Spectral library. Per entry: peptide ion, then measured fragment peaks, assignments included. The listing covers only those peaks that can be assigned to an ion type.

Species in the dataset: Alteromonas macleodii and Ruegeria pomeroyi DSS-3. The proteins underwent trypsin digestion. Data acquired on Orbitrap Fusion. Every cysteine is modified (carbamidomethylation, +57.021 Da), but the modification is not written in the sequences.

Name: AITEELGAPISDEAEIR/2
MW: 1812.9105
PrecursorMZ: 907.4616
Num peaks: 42
157.134 9 a2
175.119 11 y1
185.128 8 b2
197.128 4 internal IT-H2O
201.088 3 internal EA
203.103 5 internal TE-CO
213.087 5 internal TE-H2O
215.139 3 internal IT
226.118 2 internal GAP
231.097 13 internal TE
259.092 5 internal EE
268.165 6 b3-H2O
286.176 6 b3
288.203 12 y2
342.128 3 internal TEE-H2O
354.165 4 internal EEL-H2O
360.140 18 internal TEE
371.190 3 internal ELGA
372.175 3 internal EEL
397.208 9 b4-H2O
415.219 4 b4
473.224 7 internal ITEE
488.281 5 y4
515.266 3 y9 2+
516.267 4 a5
526.251 7 b5-H2O
544.261 9 b5
617.324 15 y5
639.334 2 b6-H2O
696.357 3 b7-H2O
714.361 3 b7
767.393 3 b8-H2O
785.400 3 b8
819.383 8 y7
932.469 3 y8
1029.520 100 y9
1100.557 17 y10
1157.578 61 y11
1270.664 20 y12
1399.706 8 y13
1528.753 3 y14
1629.791 3 y15
Probability: 99%

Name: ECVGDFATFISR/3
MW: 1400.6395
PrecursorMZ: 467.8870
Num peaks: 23
158.092 13 y1-NH3
175.119 82 y1
183.113 11 internal IS-H2O
201.123 30 internal IS
221.128 45 internal TF-CO
245.124 24 y2-NH3
249.123 22 internal TF
262.151 54 y2
272.069 66 b2-H2O
272.123 41 internal VGD
290.081 21 b2
338.692 12 y6-H2O 2+
358.210 8 y3-NH3
371.138 8 b3-H2O
375.234 100 y3
522.302 95 y4
543.185 11 b5-H2O
561.200 10 b5
623.348 87 y5
676.375 33 y6-H2O
708.262 12 b6
823.443 10 y7-H2O
995.486 10 y9-H2O
Probability: 99%

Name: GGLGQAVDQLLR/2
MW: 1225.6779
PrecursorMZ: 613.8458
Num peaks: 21
158.092 8 y1-NH3
175.119 55 y1
228.134 21 b3
257.125 11 internal GQA
257.161 8 a4
271.176 8 y2-NH3
285.155 13 b4
288.203 13 y2
299.171 10 internal LGQ
396.186 12 b5-NH3
401.287 11 y3
462.766 8 y8-H2O 2+
529.345 47 y4
604.842 6 parent-H2O 2+
627.341 10 y5-NH3
644.372 57 y5
743.440 64 y6
814.477 100 y7
925.512 10 y8-NH3
942.535 22 y8
999.557 53 y9
Probability: 99%

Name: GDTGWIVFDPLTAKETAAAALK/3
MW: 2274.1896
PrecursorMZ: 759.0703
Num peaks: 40
159.091 49 W immonium
183.149 22 internal PL-CO
185.165 24 internal IV-CO
211.144 24 internal PL
213.160 22 internal IV
216.113 8 internal GW-CO
217.081 9 internal DT
219.149 9 internal VF-CO
244.108 30 internal GW
247.143 8 internal VF
256.091 9 b3-H2O
260.197 16 y2
274.103 10 b3
312.194 8 internal PLT
313.114 21 b4-H2O
331.125 10 b4
331.235 11 y3
345.155 27 internal TGW
357.190 10 internal GWI
362.171 9 internal VFD
402.269 8 y4
489.208 27 a5
499.194 15 b5-H2O
517.203 28 b5
630.284 9 b6
633.875 9 y13-H2O 2+
642.879 100 y13 2+
700.392 20 y14 2+
773.927 30 y15 2+
774.430 44 y8
823.461 30 y16 2+
823.963 39 y16 2+ 13C
880.003 26 y17 2+
880.507 31 y17 2+ 13C
902.533 14 y9
955.555 25 y10-H2O
973.565 22 y10
1074.619 19 y11
1284.752 28 y13
1399.793 10 y14
Probability: 99%